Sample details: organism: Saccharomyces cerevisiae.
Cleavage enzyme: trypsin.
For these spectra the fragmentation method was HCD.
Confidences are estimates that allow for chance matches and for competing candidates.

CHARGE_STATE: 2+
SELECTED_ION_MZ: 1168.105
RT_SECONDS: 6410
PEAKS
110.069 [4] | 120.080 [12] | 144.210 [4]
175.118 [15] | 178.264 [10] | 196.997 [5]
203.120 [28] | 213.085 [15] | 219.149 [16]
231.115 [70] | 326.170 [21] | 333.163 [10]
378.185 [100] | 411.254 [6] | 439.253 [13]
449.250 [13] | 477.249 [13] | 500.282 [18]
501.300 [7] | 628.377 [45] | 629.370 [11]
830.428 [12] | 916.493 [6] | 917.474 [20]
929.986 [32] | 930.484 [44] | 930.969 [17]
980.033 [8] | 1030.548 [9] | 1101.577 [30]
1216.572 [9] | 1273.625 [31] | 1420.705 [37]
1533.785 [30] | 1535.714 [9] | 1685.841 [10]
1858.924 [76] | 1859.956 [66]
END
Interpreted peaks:
mz,ion
175.118,y1
500.282,y4
628.377,y5
830.428,y7
917.474,y8
1030.548,y9
1101.577,y10
1273.625,y12
1420.705,y13
1533.785,y14
1858.924,y17
929.986,y17^2+
231.115,b2
378.185,b3
477.249,b4
203.120,a2
213.085,internal PD
326.170,internal PDI
439.253,internal PDIL
120.080,imm(F)
930.484,y17^2+ isotope
Ranking: {"MVFVPDILFGDAISSDKPIDR": "confident"}
Formula: C106H167N25O32S
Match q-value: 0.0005
Neutral mass: 2334.195 Da